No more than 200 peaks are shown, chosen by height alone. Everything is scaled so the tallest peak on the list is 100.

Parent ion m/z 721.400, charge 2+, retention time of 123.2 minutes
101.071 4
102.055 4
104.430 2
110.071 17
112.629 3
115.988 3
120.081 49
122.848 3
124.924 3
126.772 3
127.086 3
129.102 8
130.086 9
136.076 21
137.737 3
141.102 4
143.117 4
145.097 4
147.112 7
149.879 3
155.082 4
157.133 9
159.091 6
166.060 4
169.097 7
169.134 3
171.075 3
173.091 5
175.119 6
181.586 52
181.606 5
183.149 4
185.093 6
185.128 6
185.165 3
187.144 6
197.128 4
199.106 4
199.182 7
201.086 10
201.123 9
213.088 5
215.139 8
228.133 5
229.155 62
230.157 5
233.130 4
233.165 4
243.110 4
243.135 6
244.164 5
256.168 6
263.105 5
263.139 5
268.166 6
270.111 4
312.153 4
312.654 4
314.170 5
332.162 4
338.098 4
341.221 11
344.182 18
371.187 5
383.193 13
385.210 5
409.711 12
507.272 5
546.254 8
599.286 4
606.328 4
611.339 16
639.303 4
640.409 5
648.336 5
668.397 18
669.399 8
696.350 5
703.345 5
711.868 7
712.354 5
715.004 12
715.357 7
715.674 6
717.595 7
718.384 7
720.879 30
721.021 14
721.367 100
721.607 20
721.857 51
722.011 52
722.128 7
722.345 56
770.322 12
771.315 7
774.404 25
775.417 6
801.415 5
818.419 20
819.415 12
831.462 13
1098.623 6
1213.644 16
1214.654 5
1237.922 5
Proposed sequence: AIAELGIYPAVDPL, probability 0.99
Modified residues: none; Theoretical neutral mass: 1440.7864 Da; Protein match: ATP synthase F(1) complex subunit beta, mitochondrial (ATP5F1B, P06576); Location: 388-401; Species: Homo sapiens; Residues whose order the peaks leave open: A1-I2, L5-I7, P9-V11, P13-L14
Annotated peaks: 102.055: imm(E), 136.076: imm(Y), 157.133: a2, 185.128: b2, 229.155: y2, 230.157: y2 isotope, 256.168: b3, 268.166: internal PAV, 312.153: internal VDP, 314.170: internal IAE, 332.162: internal YPA, 344.182: y3, 383.193: internal PAVD, 385.210: b4, 611.339: y6, 668.397: b7, 669.399: b7 isotope, 774.404: y7, 831.462: b8, 1098.623: b11, 1213.644: b12, 1214.654: b12 isotope

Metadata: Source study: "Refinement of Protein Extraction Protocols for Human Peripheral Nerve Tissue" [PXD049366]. Sample species: Homo sapiens. The sample: material: sural nerve tissue, fresh frozen; extract: RIPA buffer then 8 M urea, Bullet Blender; dose: 4700 µg tissue. Digested with trypsin. Spectra were recorded on Orbitrap Eclipse using HCD fragmentation.